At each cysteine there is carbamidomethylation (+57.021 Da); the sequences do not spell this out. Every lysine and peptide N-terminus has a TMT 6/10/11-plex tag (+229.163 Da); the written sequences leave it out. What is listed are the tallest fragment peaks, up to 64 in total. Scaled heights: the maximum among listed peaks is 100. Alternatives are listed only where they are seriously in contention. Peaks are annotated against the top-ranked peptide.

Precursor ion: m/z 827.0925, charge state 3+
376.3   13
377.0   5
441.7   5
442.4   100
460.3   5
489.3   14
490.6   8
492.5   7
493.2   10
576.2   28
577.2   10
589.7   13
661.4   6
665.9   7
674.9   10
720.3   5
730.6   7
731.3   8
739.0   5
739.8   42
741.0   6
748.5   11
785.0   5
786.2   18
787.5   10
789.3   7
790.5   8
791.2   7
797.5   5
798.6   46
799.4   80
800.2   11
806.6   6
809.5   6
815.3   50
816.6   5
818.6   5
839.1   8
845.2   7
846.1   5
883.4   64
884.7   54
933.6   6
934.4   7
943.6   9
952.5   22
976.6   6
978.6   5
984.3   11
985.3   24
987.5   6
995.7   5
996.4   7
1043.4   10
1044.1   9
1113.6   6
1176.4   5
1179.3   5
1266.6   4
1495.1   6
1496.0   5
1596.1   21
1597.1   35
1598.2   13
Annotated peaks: 376.3: y1, 489.3: y2, 576.2: y3, 786.2: y5, 883.4: y6, 442.4: y6^2, 984.3: y7, 493.2: y7^2, 1113.6: y8, 845.2: b7, 589.7: b10^2, 748.5: b13^2, 798.6: b14^2, 952.5: b17^2, 995.7: b18^2, 674.9: b12-H2O^2, 943.6: b17-H2O^2, 1043.4: b19-H2O^2, 739.8: b13-H2O^2 or b13-NH3^2, 577.2: y3 iso1
Proposed peptide: AGSDGDIMDSSTETPPISIK (prob. 90%)
PTMs: only the fixed ones | Elemental formula: C99[13C]8H177N23[15N]2O39S | Precursor error: -0.3 ppm | Matched intensity: 47% | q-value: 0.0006 | Protein match: Capping protein, Arp2/3 and myosin-I linker protein 2 (Carmil2, Q3V3V9) | Residues: 1132-1151 | Organism: Mus musculus

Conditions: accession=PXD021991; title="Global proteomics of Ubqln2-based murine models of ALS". The study's record names Homo sapiens and Mus musculus. Experimental condition: material: hippocampus; tmt channels: Ubqln2 knockout and wild type littermates mixed; method: TMT10-plex SPS-MS3, Orbitrap Fusion; fraction: 11. For digestion, trypsin was used. Ion dissociation was performed by CID. Expect fragment mass errors of up to 0.5 m/z.